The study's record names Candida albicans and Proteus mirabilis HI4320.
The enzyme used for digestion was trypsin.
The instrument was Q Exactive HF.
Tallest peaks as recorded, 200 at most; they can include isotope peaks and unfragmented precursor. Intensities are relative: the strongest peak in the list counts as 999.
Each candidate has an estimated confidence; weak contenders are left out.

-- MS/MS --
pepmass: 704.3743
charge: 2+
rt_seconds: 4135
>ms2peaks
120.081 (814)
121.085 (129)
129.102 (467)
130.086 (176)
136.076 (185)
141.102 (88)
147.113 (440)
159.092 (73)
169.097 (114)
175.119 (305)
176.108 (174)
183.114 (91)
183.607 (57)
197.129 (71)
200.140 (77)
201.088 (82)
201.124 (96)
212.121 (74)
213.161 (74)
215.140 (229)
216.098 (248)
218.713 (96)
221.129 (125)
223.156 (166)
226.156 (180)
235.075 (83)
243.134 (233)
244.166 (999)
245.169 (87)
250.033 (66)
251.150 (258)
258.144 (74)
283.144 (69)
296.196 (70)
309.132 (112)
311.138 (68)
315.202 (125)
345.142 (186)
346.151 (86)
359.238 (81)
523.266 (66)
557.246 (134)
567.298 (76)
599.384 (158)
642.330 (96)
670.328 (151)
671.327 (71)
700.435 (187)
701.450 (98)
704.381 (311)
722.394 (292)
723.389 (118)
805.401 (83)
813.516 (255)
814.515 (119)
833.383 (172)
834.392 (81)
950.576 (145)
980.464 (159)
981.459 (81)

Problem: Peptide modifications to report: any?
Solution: No.

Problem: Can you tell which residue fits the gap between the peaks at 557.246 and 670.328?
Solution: A residue mass of 113.084, that of leucine or isoleucine (L/I), matches the observed gap of 113.082.

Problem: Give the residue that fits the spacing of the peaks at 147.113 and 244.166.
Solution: The step is 97.053; proline (P) has residue mass 97.053 and matches it.

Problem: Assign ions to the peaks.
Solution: 120.081: Imm-F, 121.085: Imm-F isotope, 129.102: y1-H2O+, 130.086: y1-NH3+, 136.076: Imm-Y, 147.113: y1+, 221.129: a2+, 226.156: y2-H2O+, 244.166: y2+, 245.169: y2+ isotope, 309.132: internal GNH, 315.202: y3+, 557.246: b5+, 670.328: b6+, 671.327: b6+ isotope, 980.464: b8+

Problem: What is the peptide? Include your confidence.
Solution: FTGNHLYFIAPK [99%]

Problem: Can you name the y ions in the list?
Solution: y1, y2 and y3.

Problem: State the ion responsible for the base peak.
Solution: Peak at m/z 244.166, assigned y2+: the last 2 residues (PK), charge 1+.